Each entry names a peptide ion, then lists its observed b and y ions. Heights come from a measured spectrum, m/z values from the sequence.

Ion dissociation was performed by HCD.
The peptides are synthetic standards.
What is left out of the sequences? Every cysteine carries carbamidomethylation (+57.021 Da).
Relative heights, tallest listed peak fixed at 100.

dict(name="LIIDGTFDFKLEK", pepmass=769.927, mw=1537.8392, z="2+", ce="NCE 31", mz_array=np.array([1312.678, 1199.594, 1084.567, 1027.546, 926.498, 779.430, 713.385, 664.403, 656.843, 600.301, 542.787, 517.334, 514.277, 389.239, 340.259, 227.175, 147.113]), intensity_array=np.array([49, 89, 23, 11, 14, 11, 9, 24, 66, 41, 10, 6, 5, 10, 5, 100, 13]), ion=["y11", "y10", "y9", "y8", "y7", "y6", "y12++", "y5", "y11++", "y10++", "y9++", "y4", "y8++", "y3", "b3", "b2", "y1"])

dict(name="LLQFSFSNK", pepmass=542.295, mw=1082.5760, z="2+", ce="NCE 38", mz_array=np.array([970.499, 857.415, 729.357, 582.288, 495.256, 355.234, 348.188, 261.156, 227.175, 147.113]), intensity_array=np.array([14, 33, 81, 80, 48, 12, 100, 54, 39, 27]), ion=["y8", "y7", "y6", "y5", "y4", "b3", "y3", "y2", "b2", "y1"])

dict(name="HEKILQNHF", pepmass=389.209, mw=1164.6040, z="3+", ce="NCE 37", mz_array=np.array([863.473, 749.430, 658.331, 621.372, 545.247, 508.288, 417.188, 395.204, 311.190, 303.145, 267.109, 254.648, 166.086]), intensity_array=np.array([1, 1, 6, 2, 5, 8, 14, 29, 2, 49, 100, 6, 25]), ion=["b7", "b6", "y5", "b5", "y4", "b4", "y3", "b3", "b5++", "y2", "b2", "b4++", "y1"])

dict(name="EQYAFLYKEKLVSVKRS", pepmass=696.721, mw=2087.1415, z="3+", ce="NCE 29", mz_array=np.array([1336.795, 1173.731, 1045.636, 980.057, 916.027, 834.496, 798.977, 788.499, 725.443, 707.374, 675.415, 668.901, 587.369, 576.346, 523.322, 492.209, 489.314, 458.801, 421.172, 394.753, 390.246, 338.211, 288.677, 262.151, 258.108]), intensity_array=np.array([5, 7, 13, 2, 100, 63, 67, 28, 50, 5, 42, 43, 20, 55, 5, 3, 10, 7, 10, 8, 8, 5, 5, 5, 52]), ion=["y11", "y10", "y9", "y16++", "y15++", "y14++", "y13++", "y7", "y12++", "b11++", "y6", "y11++", "y10++", "y5", "y9++", "b4", "y4", "y8++", "b3", "y7++", "y3", "y6++", "y5++", "y2", "b2"])

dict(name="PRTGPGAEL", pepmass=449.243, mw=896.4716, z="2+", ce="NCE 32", mz_array=np.array([800.426, 766.384, 637.342, 566.305, 509.283, 486.256, 412.230, 383.696, 355.209, 319.174, 283.656, 261.145, 254.161, 132.102]), intensity_array=np.array([3, 65, 100, 57, 2, 2, 12, 13, 2, 23, 12, 3, 12, 43]), ion=["y8", "b8", "b7", "b6", "b5", "y5", "b4", "b8++", "b3", "b7++", "b6++", "y2", "b2", "y1"])

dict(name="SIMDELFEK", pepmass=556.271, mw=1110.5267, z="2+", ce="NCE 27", mz_array=np.array([911.418, 780.377, 665.350, 536.308, 512.755, 456.213, 423.224, 332.164, 276.155, 201.123, 147.113]), intensity_array=np.array([100, 24, 7, 4, 1, 8, 5, 1, 2, 34, 2]), ion=["y7", "y6", "y5", "y4", "y8++", "y7++", "y3", "b3", "y2", "b2", "y1"])